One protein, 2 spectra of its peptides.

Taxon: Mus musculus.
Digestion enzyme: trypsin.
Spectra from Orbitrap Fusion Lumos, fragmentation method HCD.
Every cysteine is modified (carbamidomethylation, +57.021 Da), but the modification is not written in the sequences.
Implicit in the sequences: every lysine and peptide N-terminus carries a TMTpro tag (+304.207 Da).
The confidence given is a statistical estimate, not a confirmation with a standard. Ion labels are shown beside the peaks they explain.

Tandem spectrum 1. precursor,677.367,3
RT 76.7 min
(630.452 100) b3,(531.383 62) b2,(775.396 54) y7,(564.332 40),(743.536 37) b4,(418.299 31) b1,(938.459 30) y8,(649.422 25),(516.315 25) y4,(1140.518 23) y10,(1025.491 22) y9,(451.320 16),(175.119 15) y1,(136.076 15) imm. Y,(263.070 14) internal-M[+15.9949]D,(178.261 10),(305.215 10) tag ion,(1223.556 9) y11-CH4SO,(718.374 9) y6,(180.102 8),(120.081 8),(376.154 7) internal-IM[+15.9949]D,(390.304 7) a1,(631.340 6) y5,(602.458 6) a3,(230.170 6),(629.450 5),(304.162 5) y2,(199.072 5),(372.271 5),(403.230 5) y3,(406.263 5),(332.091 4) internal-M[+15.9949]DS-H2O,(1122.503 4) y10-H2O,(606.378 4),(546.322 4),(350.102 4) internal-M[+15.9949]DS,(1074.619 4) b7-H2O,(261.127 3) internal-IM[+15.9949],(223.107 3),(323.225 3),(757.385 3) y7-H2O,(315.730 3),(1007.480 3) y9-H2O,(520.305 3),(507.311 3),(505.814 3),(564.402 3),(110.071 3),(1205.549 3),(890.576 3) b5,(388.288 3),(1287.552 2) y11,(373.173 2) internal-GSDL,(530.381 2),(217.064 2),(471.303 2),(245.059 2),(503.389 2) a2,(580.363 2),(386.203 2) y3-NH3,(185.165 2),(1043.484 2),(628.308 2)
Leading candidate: IIVIM[+15.9949]DSYGSDLVER
Chance of being right: 99%

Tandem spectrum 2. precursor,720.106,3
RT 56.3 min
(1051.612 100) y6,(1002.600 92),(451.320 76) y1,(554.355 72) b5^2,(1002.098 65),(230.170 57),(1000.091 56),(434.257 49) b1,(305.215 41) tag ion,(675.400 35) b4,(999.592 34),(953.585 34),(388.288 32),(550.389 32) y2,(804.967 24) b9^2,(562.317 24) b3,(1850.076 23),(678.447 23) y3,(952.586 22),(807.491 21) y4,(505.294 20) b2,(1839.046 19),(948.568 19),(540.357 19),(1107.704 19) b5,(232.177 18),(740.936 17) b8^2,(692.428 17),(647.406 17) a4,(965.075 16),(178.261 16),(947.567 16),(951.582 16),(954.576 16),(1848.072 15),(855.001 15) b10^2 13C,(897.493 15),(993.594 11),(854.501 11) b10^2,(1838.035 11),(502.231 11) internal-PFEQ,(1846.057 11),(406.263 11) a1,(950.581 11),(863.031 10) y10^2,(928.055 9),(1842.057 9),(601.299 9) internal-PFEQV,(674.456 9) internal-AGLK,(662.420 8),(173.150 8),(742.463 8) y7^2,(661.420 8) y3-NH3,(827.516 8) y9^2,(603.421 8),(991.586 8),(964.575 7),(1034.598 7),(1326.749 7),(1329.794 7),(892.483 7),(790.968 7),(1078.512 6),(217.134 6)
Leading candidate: EAGLKPFEQVK
Chance of being right: 99%

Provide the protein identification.
Long-chain-fatty-acid--CoA ligase 1 (Acsl1, P41216).

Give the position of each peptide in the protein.
IIVIMDSYGSDLVER (224-238), EAGLKPFEQVK (645-655).

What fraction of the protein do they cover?
4% of the sequence (26 out of 699 residues).